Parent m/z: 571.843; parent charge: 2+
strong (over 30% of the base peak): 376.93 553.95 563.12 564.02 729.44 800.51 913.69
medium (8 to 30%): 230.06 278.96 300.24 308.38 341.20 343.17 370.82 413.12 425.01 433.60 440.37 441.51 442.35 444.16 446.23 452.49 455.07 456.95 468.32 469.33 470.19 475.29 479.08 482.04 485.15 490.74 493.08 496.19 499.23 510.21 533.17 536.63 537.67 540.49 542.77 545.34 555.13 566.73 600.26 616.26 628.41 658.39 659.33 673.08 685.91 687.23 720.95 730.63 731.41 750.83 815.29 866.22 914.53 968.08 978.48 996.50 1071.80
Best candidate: QTLAAIVDAIK (99%)
PTMs: none
Chemical formula: C51H91N13O16
Calculated monoisotopic mass: 1141.6707 Da
Share of listed intensity explained: 32%
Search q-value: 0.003
Organism: Homo sapiens
Precursor neutral mass: 1141.671 Da
Peptide ends: one end was not made by the enzyme
Order not fixed by the main ion series: Q1-T2, D8-I10
What each peak is: 446.23: y4, 545.34: y5, 658.39: y6, 729.44: y7, 800.51: y8, 913.69: y9, 230.06: b2, 343.17: b3, 996.50: b10, 978.48: b10-H2O, 563.12: precursor-H2O++, 914.53: y9 isotope

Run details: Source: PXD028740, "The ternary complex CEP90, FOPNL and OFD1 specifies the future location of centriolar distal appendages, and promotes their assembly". Source species: Homo sapiens. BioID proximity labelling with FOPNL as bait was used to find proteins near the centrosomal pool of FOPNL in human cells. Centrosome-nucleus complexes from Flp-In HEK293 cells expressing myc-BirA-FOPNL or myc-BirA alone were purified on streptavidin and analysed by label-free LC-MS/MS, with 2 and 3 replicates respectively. Conditions of this sample: strain: HEK293 Flp-In T-REx; material: centrosome-nucleus complexes; extract: streptavidin pull-down (BioID). Protease: trypsin. MS instrument: Orbitrap Fusion | fragmentation: CID. Fragment masses are of low resolution, good to about 0.5 m/z.